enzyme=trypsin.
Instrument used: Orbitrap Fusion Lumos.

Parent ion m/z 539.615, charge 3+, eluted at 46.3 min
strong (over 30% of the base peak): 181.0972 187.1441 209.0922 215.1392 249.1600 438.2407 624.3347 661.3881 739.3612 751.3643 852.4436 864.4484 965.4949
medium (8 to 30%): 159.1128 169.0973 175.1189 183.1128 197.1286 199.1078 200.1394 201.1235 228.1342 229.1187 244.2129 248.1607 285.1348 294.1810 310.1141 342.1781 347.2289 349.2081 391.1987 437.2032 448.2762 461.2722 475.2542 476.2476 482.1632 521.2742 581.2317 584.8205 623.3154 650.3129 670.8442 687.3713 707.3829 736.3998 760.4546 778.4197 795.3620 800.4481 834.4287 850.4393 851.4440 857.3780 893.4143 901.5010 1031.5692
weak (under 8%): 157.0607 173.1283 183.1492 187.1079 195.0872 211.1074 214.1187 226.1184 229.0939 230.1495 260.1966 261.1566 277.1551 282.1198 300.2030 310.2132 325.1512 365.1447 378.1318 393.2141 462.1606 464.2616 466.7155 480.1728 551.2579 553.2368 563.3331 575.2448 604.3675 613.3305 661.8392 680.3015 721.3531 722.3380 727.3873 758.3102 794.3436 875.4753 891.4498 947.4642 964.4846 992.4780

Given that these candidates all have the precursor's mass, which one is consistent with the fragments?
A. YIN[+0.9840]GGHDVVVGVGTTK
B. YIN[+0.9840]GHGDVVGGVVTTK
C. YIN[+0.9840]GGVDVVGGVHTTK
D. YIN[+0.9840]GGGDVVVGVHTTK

B

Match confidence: 98%
Fragment annotation: a(2) 249.1600 | y(7) 661.3881 | y(14)^2 670.8442 | y(2) 248.1607 | y(3) 349.2081 | y(11) 1031.5692 | y(4) 448.2762 | y(12)^2 584.8205 | b(8) 857.3780 | y(8) 760.4546 | y(13)^2 613.3305 | y(15)^2 727.3873 | y(14)-18^2 661.8392 | y(6) 604.3675 | b(7) 758.3102 | b(2) 277.1551 | y(2)-18 230.1495